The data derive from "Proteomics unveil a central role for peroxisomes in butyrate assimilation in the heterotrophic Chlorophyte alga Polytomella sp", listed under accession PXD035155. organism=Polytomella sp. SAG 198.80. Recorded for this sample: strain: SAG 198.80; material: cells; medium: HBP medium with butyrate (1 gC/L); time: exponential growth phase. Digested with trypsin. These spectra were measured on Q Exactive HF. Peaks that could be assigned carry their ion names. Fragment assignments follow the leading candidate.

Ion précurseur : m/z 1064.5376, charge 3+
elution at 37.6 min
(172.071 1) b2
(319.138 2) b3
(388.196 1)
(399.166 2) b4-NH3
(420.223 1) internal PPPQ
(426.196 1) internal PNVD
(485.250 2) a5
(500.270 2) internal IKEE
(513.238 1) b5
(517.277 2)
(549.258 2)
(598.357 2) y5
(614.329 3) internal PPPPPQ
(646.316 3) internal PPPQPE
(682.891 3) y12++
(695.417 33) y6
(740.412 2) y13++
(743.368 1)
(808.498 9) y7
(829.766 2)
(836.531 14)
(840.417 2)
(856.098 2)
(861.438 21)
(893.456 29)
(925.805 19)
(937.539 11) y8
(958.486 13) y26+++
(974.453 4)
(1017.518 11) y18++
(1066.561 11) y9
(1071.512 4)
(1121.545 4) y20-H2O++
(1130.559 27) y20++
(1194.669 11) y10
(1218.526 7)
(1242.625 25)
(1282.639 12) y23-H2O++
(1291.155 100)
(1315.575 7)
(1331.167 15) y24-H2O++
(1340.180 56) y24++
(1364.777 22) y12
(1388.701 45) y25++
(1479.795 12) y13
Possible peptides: {"GNFPPPPPQPEPNVDEN[Deamidated]GIKEELPPVVQR": "90%"}
Error: -0.8 ppm | Cleavages seen: 14 of 28 | Precursor neutral mass: 3190.591 Da